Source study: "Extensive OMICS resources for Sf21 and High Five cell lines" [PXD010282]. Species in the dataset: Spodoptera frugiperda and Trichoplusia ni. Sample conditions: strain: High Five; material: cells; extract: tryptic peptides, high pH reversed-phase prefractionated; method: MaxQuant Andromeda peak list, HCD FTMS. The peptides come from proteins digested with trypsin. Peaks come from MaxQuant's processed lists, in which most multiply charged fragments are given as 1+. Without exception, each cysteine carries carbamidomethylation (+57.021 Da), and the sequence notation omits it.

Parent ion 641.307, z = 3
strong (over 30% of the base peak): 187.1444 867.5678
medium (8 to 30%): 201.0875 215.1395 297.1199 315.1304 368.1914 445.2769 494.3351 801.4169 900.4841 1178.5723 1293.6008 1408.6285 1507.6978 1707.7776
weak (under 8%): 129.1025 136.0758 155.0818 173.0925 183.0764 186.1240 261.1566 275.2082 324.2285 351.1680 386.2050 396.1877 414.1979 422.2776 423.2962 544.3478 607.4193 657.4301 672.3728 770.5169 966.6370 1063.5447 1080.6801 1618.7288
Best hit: TLAEVDDDYVESYFKK
Probability correct: 99%
PTMs: none; Matched intensity: 48%; Observed mass: 1920.899 Da; Residues the ladder does not order: T1-L2, A3-E4, S12-Y13
Identified fragments: 187.1444 = a2; 1408.6285 = y11; 1507.6978 = y12; 801.4169 = y6; 201.0875 = internal AE; 1707.7776 = y14; 900.4841 = y7; 215.1395 = b2; 1293.6008 = y10; 1178.5723 = y9; 1063.5447 = y8; 672.3728 = y5; 173.0925 = internal AE-CO; 183.0764 = internal AE-H2O; 136.0758 = immonium Y; 129.1025 = y1-H2O; 422.2776 = y3; 275.2082 = y2; 1618.7288 = y13-H2O